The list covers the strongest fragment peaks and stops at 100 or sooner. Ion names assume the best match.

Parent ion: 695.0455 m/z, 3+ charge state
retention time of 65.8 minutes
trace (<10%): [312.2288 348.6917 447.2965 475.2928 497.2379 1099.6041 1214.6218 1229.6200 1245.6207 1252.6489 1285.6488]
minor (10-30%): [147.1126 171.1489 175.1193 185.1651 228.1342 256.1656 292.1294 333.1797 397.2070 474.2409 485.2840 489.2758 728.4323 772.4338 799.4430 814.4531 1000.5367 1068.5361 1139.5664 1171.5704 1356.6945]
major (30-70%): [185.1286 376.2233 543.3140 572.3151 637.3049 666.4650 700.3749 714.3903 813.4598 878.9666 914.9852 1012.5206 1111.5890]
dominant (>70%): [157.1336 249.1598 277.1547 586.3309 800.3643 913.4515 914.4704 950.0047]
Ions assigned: 147.1126 y1, 333.1797 y3, 543.3140 y5, 728.4323 y7, 814.4531 y14^2, 878.9666 y15^2, 950.0047 y17^2, 185.1286 b2, 256.1656 b3, 157.1336 a2, 397.2070 int PLAD
Rank 1: ALAAEEIRQMLEGKPLADK
Match confidence: 90%
Modified residues: none | Formula: C90H155N25O29S | Precursor mass error: +0.2 ppm | Bonds covered: 8 of 18 | Source protein: ATPase WRNIP1 (Wrnip1, Q91XU0) | Residues: 207-225 | Measured neutral mass: 2082.115 Da | Residues the ladder does not order: A1-L2, E6-E12, G13-K14, P15-L16, A17-D18
Apparently also in the isolation window: YLVVLYYNANR/2 at m/z 694.37, with 175.1193 y1, 277.1547 b2, 376.2233 b3, 474.2409 y4, 475.2928 b4, 637.3049 y5, 800.3643 y6, 913.4515 y7, 1012.5206 y8, 1111.5890 y9

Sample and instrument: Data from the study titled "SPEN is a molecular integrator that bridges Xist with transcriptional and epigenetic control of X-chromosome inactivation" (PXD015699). The sample was obtained from Mus musculus. Conditions of this sample: material: nuclear extract; extract: GFP-trap immunoprecipitate. The peptides come from proteins digested with trypsin. Instrument and fragmentation method: Q Exactive HF-X, HCD.